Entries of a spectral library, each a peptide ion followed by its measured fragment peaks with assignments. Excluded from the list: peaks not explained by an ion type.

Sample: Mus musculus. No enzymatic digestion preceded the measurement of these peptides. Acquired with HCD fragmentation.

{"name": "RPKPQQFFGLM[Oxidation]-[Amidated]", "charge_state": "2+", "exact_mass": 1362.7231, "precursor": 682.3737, "masses": [101.072,120.081,143.118,165.070,171.113,214.155,226.119,254.161,278.154,318.182,335.175,354.177,382.257,482.244,515.287,535.282,543.797,591.827,600.340,607.368,650.371,673.856,735.427,854.500,882.496,1001.569,1029.564,1086.586,1171.675,1199.671], "heights": [0.43,0.79,0.11,1.00,0.10,0.06,0.14,0.55,0.15,0.08,0.08,0.09,0.28,0.09,0.07,0.07,0.24,0.07,0.42,0.09,0.62,0.23,0.15,0.09,0.18,0.13,0.26,0.22,0.22,0.39], "label": ["Imm-Q","Imm-F","GL-CO internal","y1","GL internal","y2-CH4SO","PQ internal","b2","y2","FGL internal","y3","PQQ internal","b3","y4","b8^2","b9-NH3^2","b9^2","b10-NH3^2","b10^2","b5","parent-CH4SO^2","parent-NH3^2","b6","a7","b7","a8","b8","b9","a10","b10"]}
How sure: high, 99%

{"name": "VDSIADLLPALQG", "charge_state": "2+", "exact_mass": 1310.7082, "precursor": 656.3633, "masses": [101.072,186.088,187.072,187.108,204.098,215.103,282.181,284.124,300.156,302.135,317.182,387.188,397.208,410.240,413.240,468.246,485.272,581.330,583.273,598.357,601.282,696.357,714.367,809.441,827.451,995.542], "heights": [0.36,0.75,0.69,0.16,0.69,0.29,0.46,0.25,0.35,0.23,0.22,0.17,0.14,0.45,0.16,0.18,1.00,0.10,0.11,0.22,0.13,0.20,0.28,0.14,0.23,0.11], "label": ["Imm-Q","y2-H2O","y2-NH3","a2","y2","b2","LPA internal","b3-H2O","y3-NH3","b3","y3","DSIA internal","b4-H2O","PALQ internal","IADL internal","b5-H2O","y5","y6-NH3","b6-H2O","y6","b6","b7-H2O","b7","b8-H2O","b8","b10"]}
How sure: high, 99%